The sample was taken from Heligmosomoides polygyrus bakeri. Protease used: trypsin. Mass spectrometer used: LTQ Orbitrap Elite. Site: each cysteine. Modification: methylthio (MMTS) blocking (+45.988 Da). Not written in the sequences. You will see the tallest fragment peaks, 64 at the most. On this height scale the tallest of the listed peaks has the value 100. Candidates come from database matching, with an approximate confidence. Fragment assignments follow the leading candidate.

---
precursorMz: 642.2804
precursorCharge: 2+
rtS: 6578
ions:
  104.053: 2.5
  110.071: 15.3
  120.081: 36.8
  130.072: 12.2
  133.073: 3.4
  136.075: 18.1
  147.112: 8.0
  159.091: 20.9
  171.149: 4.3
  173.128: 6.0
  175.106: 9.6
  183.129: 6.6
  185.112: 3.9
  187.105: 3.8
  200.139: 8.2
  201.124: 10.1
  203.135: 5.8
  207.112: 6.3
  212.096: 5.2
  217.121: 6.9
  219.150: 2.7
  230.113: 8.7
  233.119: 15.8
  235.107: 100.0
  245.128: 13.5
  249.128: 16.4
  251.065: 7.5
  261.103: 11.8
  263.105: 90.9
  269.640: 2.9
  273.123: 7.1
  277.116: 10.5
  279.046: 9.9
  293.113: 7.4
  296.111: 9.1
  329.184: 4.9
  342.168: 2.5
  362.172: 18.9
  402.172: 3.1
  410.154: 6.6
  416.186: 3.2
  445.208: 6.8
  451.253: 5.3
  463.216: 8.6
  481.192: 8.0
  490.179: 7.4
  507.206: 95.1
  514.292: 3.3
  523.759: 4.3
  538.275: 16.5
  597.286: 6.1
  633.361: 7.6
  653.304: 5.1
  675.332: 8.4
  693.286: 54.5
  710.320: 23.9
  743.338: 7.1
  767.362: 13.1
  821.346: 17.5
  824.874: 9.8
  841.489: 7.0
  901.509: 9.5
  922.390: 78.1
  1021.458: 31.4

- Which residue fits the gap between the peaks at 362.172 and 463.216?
  The difference is 101.044, which corresponds to threonine (T), residue mass 101.048.

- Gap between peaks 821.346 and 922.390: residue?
  A difference of 101.044 is observed; it matches threonine (T), residue mass 101.048.

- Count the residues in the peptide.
  Its length is 10 residues.

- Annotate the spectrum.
  147.112 y1 +K | 296.111 y2 +C | 410.154 y3 +N | 507.206 y4 +P | 693.286 y5 +W | 821.346 y6 +Q | 922.390 y7 +T | 1021.458 y8 +V | 263.105 b2 +DF | 362.172 b3 +V | 463.216 b4 +T | 490.179 y4-NH3 | 445.208 b4-H2O | 235.107 a2 | 173.128 internal VT-CO | 201.124 internal VT | 230.113 internal TQ | 329.184 internal VTQ | 120.081 immonium F | 159.091 immonium W

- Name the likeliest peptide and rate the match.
  DFVTQWPNCK (prob. 99%)